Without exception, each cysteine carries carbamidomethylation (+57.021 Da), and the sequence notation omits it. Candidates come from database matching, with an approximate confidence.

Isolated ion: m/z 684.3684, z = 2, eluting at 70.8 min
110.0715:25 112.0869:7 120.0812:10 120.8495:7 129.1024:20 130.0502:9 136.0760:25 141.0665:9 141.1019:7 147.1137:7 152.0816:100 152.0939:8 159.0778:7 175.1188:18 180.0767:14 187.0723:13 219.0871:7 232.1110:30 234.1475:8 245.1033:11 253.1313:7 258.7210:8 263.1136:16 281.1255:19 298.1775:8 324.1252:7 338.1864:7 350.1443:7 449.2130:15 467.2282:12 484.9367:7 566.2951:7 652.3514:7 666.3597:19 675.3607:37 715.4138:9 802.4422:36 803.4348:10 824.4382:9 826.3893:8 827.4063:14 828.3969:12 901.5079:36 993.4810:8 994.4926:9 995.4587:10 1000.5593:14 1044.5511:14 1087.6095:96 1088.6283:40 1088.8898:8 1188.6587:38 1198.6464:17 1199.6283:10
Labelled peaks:
* 175.1188 = y(1) +R
* 715.4138 = y(7)
* 802.4422 = y(8) +S
* 901.5079 = y(9) +V
* 1087.6095 = y(11) +SV
* 1188.6587 = y(12) +T
* 180.0767 = b(1) +[+42.0106]-H
* 281.1255 = b(2) +T
* 467.2282 = b(4) +SV
* 566.2951 = b(5) +V
* 263.1136 = b(2)-H2O
* 350.1443 = b(3)-H2O
* 449.2130 = b(4)-H2O
* 152.0816 = a(1)
* 253.1313 = a(2)
* 675.3607 = p-H2O++
* 110.0715 = immonium H
* 112.0869 = immonium R-NH3
Hits: {"[+42.0106]-HTSVVSSGPSVLR": "very likely"}
Mods: acetylation on the N-terminus | Elemental formula: C58H98N18O20 | Calculated monoisotopic mass: 1366.7205 Da | Error: +1.3 ppm | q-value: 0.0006 | Protein match: Nuclear receptor corepressor 1 (Ncor1, Q60974)

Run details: The specimen is from Mus musculus. Sample conditions: strain: Flp-In T-REx 293; material: cells; genotype: TBLR1 knockout; treatment: bait: wild-type TBLR1-mCherry. The protease here was trypsin. The technique used to fragment the peptides was HCD.